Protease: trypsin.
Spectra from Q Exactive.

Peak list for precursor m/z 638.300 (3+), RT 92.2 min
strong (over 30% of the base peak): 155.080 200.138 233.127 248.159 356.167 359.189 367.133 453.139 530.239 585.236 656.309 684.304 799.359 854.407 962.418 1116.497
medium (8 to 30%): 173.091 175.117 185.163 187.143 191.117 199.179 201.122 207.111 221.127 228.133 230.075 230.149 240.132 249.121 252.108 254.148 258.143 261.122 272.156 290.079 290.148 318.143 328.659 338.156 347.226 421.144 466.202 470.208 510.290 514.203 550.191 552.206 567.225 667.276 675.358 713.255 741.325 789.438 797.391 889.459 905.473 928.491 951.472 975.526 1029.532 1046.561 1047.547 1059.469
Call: none found
Neutral mass: 1911.878 Da